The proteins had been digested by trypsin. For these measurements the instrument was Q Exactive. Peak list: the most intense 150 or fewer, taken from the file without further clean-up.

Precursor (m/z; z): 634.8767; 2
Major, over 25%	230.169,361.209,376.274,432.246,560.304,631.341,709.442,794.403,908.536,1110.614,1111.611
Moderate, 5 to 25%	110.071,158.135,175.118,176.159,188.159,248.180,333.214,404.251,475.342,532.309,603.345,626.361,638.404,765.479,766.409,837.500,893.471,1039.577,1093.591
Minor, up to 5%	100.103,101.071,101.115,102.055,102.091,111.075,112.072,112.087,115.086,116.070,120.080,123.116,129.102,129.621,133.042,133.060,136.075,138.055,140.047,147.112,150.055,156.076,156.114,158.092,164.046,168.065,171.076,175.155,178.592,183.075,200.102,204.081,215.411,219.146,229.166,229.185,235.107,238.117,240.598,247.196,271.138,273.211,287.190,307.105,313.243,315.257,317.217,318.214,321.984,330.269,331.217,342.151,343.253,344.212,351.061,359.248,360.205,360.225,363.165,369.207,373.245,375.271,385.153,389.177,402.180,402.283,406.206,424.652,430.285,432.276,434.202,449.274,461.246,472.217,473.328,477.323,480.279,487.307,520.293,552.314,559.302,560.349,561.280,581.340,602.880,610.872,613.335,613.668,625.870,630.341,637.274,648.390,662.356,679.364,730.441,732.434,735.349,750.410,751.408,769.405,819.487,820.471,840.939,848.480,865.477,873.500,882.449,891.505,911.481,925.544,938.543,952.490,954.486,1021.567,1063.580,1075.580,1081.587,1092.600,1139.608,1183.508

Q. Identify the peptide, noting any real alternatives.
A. (+229.16)-MAQAYVK(+229.16) [99%]

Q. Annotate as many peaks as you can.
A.
230.17 → cleaved tag
376.27 → y1
361.21 → b1
794.40 → b5
560.30 → b3
631.34 → b4
432.25 → b2
709.44 → y4
908.54 → y6
638.40 → y3
475.34 → y2
333.21 → a1
893.47 → b6
837.50 → y5
626.36 → p-NH3 2+
532.31 → a3
766.41 → a5
404.25 → a2
603.35 → a4
136.08 → Y immonium
820.47 → y5-NH3
200.10 → internal AQ
271.14 → internal AQA
865.48 → a6
101.07 → Q immonium
625.87 → p-H2O 2+
434.20 → internal AQAY
613.34 → b4-H2O
363.17 → internal QAY
359.25 → y1-NH3
235.11 → internal AY
891.51 → y6-NH3

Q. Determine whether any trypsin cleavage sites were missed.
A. Missed cleavages: none.

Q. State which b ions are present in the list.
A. b1, b2, b3, b4, b5 and b6.

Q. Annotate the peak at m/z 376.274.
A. m/z 376.274, ion y1, the last residue (K), charge 1+.

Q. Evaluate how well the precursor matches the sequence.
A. m/z calculated: 634.8755. Resulting error: +1.9 ppm.